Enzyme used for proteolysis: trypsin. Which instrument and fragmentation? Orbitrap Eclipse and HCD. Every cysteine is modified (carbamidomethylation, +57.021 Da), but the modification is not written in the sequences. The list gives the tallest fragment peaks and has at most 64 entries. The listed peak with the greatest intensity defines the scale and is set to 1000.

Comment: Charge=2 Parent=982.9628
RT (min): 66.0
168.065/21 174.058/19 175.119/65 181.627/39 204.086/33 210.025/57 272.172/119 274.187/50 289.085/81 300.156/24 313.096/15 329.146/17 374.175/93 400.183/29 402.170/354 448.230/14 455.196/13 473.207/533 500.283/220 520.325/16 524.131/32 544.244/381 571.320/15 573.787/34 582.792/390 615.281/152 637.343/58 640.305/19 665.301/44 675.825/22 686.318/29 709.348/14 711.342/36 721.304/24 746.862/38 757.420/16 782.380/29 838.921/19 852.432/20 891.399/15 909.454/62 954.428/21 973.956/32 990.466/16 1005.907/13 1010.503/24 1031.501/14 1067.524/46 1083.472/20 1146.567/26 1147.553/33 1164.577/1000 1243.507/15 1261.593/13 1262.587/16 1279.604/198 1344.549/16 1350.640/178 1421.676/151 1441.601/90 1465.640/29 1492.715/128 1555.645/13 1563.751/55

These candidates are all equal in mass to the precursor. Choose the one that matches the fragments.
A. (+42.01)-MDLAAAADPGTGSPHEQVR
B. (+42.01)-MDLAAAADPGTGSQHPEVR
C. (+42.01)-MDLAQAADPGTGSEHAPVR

Option B. Matched b and y ion counts: 26 for A, 29 for B and 13 for C.

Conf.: 0.99
Fragment matches:
* 1164.577 = y11+
* 473.207 = b4+
* 582.792 = y11++
* 544.244 = b5+
* 402.170 = b3+
* 500.283 = y4+
* 1279.604 = y12+
* 1350.640 = y13+
* 615.281 = b6+
* 1421.676 = y14+
* 1492.715 = y15+
* 374.175 = a3+
* 289.085 = b2+
* 175.119 = y1+
* 909.454 = y8+
* 637.343 = y5+
* 1563.751 = y16+
* 274.187 = y2+
* 1067.524 = y10+
* 746.862 = y15++
* 711.342 = y14++
* 573.787 = y11-H2O++
* 1147.553 = y11-NH3+
* 973.956 = parent-H2O++
* 400.183 = PGTGS internal
* 686.318 = b7+
* 782.380 = y16++
* 1465.640 = b15+
* 1146.567 = y11-H2O+
* 300.156 = DLA internal
* 1010.503 = y9+
* 675.825 = y13++
* 852.432 = y7+
* 174.058 = b1+
* 838.921 = y17++
* 640.305 = y12++
* 329.146 = AAAD internal
* 1262.587 = y12-NH3+
* 1261.593 = y12-H2O+
* 455.196 = b4-H2O+